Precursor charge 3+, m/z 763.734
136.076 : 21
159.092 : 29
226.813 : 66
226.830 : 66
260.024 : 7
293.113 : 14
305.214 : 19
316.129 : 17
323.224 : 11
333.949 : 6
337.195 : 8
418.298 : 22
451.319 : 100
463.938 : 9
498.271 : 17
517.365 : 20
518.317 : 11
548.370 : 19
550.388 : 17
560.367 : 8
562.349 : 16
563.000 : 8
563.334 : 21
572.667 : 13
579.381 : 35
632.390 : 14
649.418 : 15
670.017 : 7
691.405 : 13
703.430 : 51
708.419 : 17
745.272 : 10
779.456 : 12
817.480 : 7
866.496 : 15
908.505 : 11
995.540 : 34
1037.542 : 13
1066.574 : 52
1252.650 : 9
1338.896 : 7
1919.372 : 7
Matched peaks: 451.319 is y1+, 579.381 is y2+, 708.419 is y3+, 779.456 is y4+, 908.505 is y5+, 1037.542 is y6+, 418.298 is b1+, 517.365 is b2+, 632.390 is b3+, 703.430 is b4+, 866.496 is b5+, 995.540 is b6+, 1066.574 is b7+, 1252.650 is b8+, 562.349 is y2-NH3+, 293.113 is int YE, 316.129 is int WE, 136.076 is imm. Y, 159.092 is imm. W, 305.214 is tag ion
Top candidate: (tmtpro)-IVN(deam)AYEAWEEAEQK(tmtpro)
ID confidence: 99%
Could also be: none
Modifications: a TMTpro tag on the N-terminus, deamidation on N3 and a TMTpro tag on K14; Elemental formula: C91[13C]14H159N19[15N]4O33; Monoisotopic mass: 2288.1822 Da; Measured neutral mass: 2288.180 Da

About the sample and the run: Proteolysis: trypsin. The measurements were made on Orbitrap Fusion Lumos.